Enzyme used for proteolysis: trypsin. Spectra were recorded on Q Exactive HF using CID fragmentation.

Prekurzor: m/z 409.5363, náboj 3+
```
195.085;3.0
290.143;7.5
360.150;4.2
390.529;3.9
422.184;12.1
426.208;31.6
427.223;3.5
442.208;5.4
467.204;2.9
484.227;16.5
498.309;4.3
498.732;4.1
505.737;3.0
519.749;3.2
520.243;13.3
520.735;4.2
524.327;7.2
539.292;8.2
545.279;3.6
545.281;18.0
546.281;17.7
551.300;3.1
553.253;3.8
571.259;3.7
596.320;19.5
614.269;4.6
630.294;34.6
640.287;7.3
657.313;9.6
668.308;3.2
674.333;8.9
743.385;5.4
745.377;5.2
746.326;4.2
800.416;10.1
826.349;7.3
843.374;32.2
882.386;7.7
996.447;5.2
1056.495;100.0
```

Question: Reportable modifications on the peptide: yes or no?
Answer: No, there is none to report.

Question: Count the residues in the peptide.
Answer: Residue count: 11.

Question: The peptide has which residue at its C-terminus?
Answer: R = arginine.

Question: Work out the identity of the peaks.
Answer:
y2+	290.143
y4+	484.227
y6+	746.326
y7+	843.374
y7++	422.184
y9+	1056.495
b6+	596.320
b7+	743.385
b8+	800.416
y4-NH3+	467.204
y5-NH3+	614.269
y7-NH3+	826.349
y9-H2O++	519.749
y9-NH3++	520.243
int GRPD	426.208

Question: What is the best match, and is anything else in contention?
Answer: GLGRPDFGHDR
How sure: near certain

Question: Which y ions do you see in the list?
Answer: y2, y4, y6, y7 and y9.

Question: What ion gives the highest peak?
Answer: The peak at m/z 1056.495 is assigned to y9+, which represents the last 9 residues (GRPDFGHDR), charge 1+.

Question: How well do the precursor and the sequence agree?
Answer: The theoretical m/z is 409.5390, which gives an error of -6.6 ppm.